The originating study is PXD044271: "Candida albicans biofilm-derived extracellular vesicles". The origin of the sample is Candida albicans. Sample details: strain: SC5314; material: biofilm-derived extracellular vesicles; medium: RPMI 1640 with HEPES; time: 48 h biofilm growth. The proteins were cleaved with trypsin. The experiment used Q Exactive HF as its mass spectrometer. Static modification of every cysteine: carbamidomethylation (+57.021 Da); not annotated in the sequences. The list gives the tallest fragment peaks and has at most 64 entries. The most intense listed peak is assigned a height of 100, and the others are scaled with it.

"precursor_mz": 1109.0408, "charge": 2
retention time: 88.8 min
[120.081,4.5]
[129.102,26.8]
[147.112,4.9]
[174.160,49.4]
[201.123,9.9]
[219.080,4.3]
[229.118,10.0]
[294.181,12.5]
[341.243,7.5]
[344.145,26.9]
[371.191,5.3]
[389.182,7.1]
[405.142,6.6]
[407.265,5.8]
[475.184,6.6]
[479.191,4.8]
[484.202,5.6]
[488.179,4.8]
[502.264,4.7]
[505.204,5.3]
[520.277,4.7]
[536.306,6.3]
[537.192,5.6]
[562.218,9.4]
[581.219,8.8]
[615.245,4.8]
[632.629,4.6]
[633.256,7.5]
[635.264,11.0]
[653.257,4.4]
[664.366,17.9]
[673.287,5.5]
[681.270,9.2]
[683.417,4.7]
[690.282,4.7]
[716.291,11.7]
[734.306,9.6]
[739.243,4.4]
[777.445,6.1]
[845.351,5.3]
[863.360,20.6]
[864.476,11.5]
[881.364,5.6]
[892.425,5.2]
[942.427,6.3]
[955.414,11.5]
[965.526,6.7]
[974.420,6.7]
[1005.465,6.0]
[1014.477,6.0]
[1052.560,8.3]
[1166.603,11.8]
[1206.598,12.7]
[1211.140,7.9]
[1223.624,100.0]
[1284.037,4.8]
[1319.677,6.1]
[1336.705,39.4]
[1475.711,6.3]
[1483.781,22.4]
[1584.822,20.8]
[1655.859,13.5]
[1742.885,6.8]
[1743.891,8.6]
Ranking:
1. DLDMSATFIGNSTSIQELFK	secure
Modified residues: none; Precursor error: -0.0 ppm; Matched intensity: 69%; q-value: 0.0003; Protein: Tubulin beta chain (TUB2, P10875); Protein positions: 360-379; Taxon: Candida albicans
Annotation: 147.112 (y1) | 294.181 (y2) | 407.265 (y3) | 536.306 (y4) | 664.366 (y5) | 777.445 (y6) | 864.476 (y7) | 965.526 (y8) | 1052.560 (y9) | 1166.603 (y10) | 1223.624 (y11) | 1336.705 (y12) | 1483.781 (y13) | 1584.822 (y14) | 1655.859 (y15) | 1742.885 (y16) | 229.118 (b2) | 344.145 (b3) | 475.184 (b4) | 562.218 (b5) | 633.256 (b6) | 734.306 (b7) | 881.364 (b8) | 129.102 (y1-H2O) | 1206.598 (y11-NH3) | 1319.677 (y12-NH3) | 615.245 (b6-H2O) | 716.291 (b7-H2O) | 863.360 (b8-H2O) | 201.123 (a2) | 219.080 (internal MS) | 371.191 (internal IQE) | 405.142 (internal DMSA) | 120.081 (Imm-F) | 1743.891 (y16 M+1)